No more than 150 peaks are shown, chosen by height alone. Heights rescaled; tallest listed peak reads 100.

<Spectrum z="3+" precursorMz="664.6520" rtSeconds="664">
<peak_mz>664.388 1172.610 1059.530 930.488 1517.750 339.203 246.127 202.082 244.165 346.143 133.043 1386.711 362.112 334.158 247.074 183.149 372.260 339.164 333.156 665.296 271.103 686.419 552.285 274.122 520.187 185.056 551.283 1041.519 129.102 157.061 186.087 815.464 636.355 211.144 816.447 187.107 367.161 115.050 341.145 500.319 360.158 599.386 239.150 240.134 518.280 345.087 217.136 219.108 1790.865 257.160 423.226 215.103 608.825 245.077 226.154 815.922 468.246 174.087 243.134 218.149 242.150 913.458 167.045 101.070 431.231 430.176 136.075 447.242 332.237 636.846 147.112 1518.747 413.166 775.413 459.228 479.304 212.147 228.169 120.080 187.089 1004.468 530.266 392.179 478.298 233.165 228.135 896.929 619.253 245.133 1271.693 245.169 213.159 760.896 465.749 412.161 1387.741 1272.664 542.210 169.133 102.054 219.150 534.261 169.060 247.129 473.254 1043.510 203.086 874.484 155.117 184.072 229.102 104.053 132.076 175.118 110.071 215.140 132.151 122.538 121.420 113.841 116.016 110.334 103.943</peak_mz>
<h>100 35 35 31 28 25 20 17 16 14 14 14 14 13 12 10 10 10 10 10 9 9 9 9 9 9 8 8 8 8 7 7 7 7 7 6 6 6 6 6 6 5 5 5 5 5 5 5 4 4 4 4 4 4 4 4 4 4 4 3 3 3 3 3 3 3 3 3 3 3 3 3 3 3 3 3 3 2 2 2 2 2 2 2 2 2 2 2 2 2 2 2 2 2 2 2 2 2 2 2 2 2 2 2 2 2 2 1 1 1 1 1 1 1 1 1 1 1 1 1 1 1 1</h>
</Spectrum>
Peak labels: [(101.07, "Q immonium"), (102.05, "E immonium"), (104.05, "M immonium"), (129.10, "y1-18"), (133.04, "C(cam) immonium"), (147.11, "y1"), (174.09, "a2"), (184.07, "b2-18"), (185.06, "b2-17"), (187.11, "internal-SV"), (202.08, "b2"), (203.09, "b2 M+1"), (213.16, "internal-VL"), (215.10, "internal-DV"), (215.14, "internal-LE-28"), (217.14, "internal-IM-28"), (226.15, "y2-18"), (228.14, "internal-VQ"), (242.15, "y4-17^2"), (243.13, "internal-LE"), (244.17, "y2"), (245.08, "internal-ED"), (245.13, "internal-IM"), (245.17, "y2 M+1"), (246.13, "internal-C[+57.0215]I-28"), (247.07, "internal-MD"), (247.13, "internal-C[+57.0215]I-28 M+1"), (257.16, "internal-QK"), (274.12, "internal-C[+57.0215]I"), (345.09, "b3-17"), (346.14, "internal-MDV"), (360.16, "internal-IMD"), (362.11, "b3"), (372.26, "y3"), (459.23, "internal-IMDV"), (465.75, "y8^2"), (500.32, "y4"), (520.19, "internal-C[+57.0215]IMD"), (530.27, "y9^2"), (599.39, "y5"), (686.42, "y6"), (815.46, "y7"), (815.92, "y14^2"), (913.46, "y8-17"), (930.49, "y8"), (1041.52, "y9-18"), (1059.53, "y9"), (1172.61, "y10"), (1271.69, "y11"), (1386.71, "y12"), (1517.75, "y13"), (1518.75, "y13 M+1"), (1790.87, "y15")]
Peptide matches:
- SNC[+57.0215]IMDVLEDESVQKPK (confidence 99%)
Formula: C82H138N22O31S2; Monoisotopic mass: 1990.9340 Da; Explained intensity: 53%; Backbone bonds with an ion: 15 of 16; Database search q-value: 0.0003; Observed mass: 1990.934 Da; Residues whose order the peaks leave open: S1-N2

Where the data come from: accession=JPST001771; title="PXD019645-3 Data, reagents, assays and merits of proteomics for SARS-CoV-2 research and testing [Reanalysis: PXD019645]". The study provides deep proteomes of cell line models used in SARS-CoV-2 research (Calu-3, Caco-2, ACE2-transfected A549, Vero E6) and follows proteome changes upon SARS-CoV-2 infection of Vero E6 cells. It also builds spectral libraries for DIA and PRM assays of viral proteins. Recorded for this sample: material: cells. The protease used was trypsin. The experiment used Orbitrap Fusion Lumos as its mass spectrometer.